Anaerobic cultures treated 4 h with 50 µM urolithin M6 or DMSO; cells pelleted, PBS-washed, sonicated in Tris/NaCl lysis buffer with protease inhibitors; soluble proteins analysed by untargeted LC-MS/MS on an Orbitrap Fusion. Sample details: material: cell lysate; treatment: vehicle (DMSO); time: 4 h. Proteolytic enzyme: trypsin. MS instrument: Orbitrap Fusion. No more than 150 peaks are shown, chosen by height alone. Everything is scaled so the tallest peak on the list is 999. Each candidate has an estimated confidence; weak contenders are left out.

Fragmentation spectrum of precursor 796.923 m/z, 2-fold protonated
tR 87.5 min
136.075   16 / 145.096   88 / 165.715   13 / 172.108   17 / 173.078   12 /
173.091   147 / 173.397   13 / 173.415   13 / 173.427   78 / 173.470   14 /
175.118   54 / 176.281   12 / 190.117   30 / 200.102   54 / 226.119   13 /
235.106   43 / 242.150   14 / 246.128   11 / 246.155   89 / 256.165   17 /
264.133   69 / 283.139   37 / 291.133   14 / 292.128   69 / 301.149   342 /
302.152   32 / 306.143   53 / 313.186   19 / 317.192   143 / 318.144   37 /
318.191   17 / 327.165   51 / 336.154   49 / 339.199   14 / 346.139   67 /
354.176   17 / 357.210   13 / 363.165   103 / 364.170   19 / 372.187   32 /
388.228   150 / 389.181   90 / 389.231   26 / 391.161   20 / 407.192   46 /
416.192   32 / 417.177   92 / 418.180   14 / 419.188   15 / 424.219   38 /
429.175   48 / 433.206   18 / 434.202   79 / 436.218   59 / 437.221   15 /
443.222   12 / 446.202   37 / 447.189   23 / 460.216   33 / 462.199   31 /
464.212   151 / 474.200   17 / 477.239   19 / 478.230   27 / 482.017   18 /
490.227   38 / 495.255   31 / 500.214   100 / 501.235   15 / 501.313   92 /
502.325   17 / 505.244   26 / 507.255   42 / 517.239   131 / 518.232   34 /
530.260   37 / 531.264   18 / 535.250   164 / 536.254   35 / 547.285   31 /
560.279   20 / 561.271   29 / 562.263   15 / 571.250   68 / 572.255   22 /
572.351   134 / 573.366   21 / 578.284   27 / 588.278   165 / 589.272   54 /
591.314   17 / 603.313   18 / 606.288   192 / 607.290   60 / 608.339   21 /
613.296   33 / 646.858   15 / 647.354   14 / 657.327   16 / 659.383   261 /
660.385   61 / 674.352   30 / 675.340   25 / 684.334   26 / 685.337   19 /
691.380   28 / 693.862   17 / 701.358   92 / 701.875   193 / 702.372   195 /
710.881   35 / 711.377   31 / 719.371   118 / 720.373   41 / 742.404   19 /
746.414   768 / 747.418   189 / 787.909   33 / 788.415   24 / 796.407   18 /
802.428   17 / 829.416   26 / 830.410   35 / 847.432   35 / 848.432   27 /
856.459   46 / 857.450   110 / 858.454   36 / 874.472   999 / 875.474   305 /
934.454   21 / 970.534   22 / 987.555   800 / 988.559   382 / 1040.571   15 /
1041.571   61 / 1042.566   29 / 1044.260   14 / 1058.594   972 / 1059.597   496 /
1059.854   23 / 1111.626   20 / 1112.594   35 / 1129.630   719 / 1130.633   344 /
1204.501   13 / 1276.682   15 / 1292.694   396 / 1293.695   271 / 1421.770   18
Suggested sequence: TAQYAALQSSALAAAR
Certainty: almost certain, 99%
Calculated mass: 1591.8318 Da; Bonds covered: 14 of 15; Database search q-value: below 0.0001
Ion assignments:
- 136.075: imm(Y)
- 145.096: a(2)
- 172.108: AQ-CO internal
- 173.091: b(2)
- 175.118: y(1)
- 200.102: AQ internal
- 235.106: YA internal
- 242.150: LQ internal
- 246.155: y(2)
- 256.165: AAL internal
- 264.133: QY-CO internal
- 283.139: b(3)-H2O
- 292.128: QY internal
- 301.149: b(3)
- 302.152: b(3) M+1
- 306.143: YAA internal
- 313.186: ALQ internal
- 317.192: y(3)
- 363.165: AQY internal
- 364.170: AQY internal M+1
- 388.228: y(4)
- 389.231: y(4) M+1
- 434.202: AQYA internal
- 436.218: a(4)
- 437.221: a(4) M+1
- 446.202: b(4)-H2O
- 447.189: b(4)-NH3
- 464.212: b(4)
- 501.313: y(5)
- 507.255: a(5)
- 517.239: b(5)-H2O
- 535.250: b(5)
- 536.254: b(5) M+1
- 572.351: y(6)
- 588.278: b(6)-H2O
- 606.288: b(6)
- 607.290: b(6) M+1
- 659.383: y(7)
- 660.385: y(7) M+1
- 691.380: a(7)
- 701.358: b(7)-H2O
- 701.875: y(14)-H2O++
- 702.372: y(14)-NH3++
- 710.881: y(14)++
- 711.377: y(14)++ M+1
- 719.371: b(7)
- 720.373: b(7) M+1
- 746.414: y(8)
- 747.418: y(8) M+1
- 787.909: prec-H2O++
- 788.415: prec-H2O++ M+1
- 829.416: b(8)-H2O
- 830.410: b(8)-NH3
- 847.432: b(8)
- 848.432: b(8) M+1
- 856.459: y(9)-H2O
- 857.450: y(9)-NH3
- 858.454: y(9)-NH3 M+1
- 874.472: y(9)
- 875.474: y(9) M+1
- 934.454: b(9)
- 970.534: y(10)-NH3
- 987.555: y(10)
- 988.559: y(10) M+1
- 1041.571: y(11)-NH3
- 1042.566: y(11)-NH3 M+1
- 1058.594: y(11)
- 1059.597: y(11) M+1
- 1111.626: y(12)-H2O
- 1112.594: y(12)-NH3
- 1129.630: y(12)
- 1130.633: y(12) M+1
- 1292.694: y(13)
- 1293.695: y(13) M+1